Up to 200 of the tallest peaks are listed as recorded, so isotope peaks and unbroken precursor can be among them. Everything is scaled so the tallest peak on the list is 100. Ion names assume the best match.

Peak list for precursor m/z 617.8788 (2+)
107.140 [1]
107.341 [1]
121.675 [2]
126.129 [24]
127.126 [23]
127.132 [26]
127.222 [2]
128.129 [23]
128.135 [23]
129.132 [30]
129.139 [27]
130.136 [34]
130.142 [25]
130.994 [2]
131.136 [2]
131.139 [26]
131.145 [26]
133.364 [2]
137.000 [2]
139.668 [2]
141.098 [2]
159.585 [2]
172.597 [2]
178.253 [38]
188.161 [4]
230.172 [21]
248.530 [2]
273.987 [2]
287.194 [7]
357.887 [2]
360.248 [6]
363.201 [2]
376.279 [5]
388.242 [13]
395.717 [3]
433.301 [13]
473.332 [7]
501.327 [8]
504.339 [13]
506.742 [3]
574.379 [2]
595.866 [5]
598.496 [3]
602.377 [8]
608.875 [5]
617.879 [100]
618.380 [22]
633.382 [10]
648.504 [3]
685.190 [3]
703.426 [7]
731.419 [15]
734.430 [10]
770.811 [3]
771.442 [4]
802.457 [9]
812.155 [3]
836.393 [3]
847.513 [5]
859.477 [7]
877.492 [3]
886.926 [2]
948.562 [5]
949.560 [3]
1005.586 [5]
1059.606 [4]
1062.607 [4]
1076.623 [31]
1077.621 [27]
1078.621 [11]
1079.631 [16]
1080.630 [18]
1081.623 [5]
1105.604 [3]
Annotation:
126.129  tag reporter
127.126  tag reporter
127.132  tag reporter
128.129  tag reporter
128.135  tag reporter
129.132  tag reporter
129.139  tag reporter
130.136  tag reporter
130.142  tag reporter
131.136  tag reporter
131.139  tag reporter
131.145  tag reporter
230.172  cleaved tag
287.194  b1
360.248  a2
376.279  y1
388.242  b2
433.301  y2
473.332  a3
501.327  b3
504.339  y3
574.379  a4
602.377  b4
608.875  parent-H2O²⁺
617.879  parent²⁺
618.380  parent²⁺ M+1
633.382  y4
703.426  a5
731.419  b5
734.430  y5
802.457  b6
847.513  y6
859.477  b7
948.562  y7
949.560  y7 M+1
Best hit: (tmt)-GTLTEAGK(tmt) [near certain]
Modified residues: a TMT 6/10/11-plex tag on the N-terminus and a TMT 6/10/11-plex tag on K8; Formula: C48[13C]8H97N11[15N]2O17; Calculated mass: 1233.7334 Da; Error: +7.8 ppm; Source protein: Glutamine--tRNA ligase (glnS, B8G0E0); Taxon: Desulfitobacterium hafniense; Neutral mass: 1233.743 Da; Order not shown by the fragments: none

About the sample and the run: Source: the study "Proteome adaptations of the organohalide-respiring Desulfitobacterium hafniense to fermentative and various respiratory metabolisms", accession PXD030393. Sample organism: Desulfitobacterium hafniense DCB-2. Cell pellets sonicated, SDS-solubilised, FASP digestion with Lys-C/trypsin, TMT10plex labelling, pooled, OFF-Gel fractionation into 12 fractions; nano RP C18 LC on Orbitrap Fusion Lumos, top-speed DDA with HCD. Sample conditions: strain: DCB-2; material: cells; extract: OFF-Gel peptide fraction; fraction: 03. Digested with trypsin. Spectra from Orbitrap Fusion Lumos, fragmentation method HCD.